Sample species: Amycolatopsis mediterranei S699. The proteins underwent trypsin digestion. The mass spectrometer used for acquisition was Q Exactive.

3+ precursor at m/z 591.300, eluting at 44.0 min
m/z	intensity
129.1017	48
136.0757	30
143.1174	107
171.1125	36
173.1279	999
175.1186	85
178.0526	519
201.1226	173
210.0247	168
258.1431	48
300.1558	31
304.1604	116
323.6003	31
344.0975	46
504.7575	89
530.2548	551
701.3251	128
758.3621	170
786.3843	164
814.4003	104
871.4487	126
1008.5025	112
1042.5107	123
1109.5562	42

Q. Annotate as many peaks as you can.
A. 136.0757 -> Imm-Y | 143.1174 -> int. GI-CO | 171.1125 -> int. GI | 173.1279 -> a2 | 175.1186 -> y1 | 201.1226 -> b2 | 258.1431 -> b3 | 300.1558 -> int. GIE | 304.1604 -> y2 | 504.7575 -> y8++ | 530.2548 -> y4 | 701.3251 -> y11++ | 758.3621 -> y6 | 786.3843 -> y13++ | 871.4487 -> y7 | 1008.5025 -> y8 | 1109.5562 -> y9

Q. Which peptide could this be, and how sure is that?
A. TVGIEYTHILDPEER, 99%

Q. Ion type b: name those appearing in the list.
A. b2 and b3.

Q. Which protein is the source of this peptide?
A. Alpha-ketoglutarate decarboxylase (kgd, A0A9R0P5B5), residues 468 to 482.